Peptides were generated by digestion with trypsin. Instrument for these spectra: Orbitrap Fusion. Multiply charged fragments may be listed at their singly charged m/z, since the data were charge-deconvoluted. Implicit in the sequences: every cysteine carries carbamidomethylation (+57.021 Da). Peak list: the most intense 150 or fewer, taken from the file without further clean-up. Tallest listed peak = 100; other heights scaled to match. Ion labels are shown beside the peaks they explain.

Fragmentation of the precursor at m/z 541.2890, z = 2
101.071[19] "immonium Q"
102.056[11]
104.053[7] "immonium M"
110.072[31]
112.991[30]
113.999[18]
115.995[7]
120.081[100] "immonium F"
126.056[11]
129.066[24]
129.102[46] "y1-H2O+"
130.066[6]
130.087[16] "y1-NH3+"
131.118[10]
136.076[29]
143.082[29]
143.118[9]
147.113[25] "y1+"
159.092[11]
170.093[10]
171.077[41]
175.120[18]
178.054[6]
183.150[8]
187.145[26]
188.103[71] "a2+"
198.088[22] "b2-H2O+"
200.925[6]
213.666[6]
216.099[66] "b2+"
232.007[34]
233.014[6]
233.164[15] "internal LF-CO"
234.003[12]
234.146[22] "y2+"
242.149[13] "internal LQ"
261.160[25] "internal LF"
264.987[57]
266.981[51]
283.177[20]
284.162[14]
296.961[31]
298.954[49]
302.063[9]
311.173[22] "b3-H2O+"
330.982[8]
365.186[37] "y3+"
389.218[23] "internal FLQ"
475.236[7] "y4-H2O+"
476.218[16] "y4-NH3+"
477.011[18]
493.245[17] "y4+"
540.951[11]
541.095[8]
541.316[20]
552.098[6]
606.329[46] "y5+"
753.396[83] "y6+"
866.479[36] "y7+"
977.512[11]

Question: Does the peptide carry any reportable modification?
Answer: No, none.

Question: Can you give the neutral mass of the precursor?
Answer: 1080.563 Da, which is the difference m/z − 1.00728 multiplied by 2.

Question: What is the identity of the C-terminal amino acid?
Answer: The residue is lysine (K).

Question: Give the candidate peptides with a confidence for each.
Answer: NTLFLQMSK, probability 99%

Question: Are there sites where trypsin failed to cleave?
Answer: None present.

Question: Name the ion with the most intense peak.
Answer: Assignment for m/z 120.081: immonium F, i.e. the immonium ion of phenylalanine.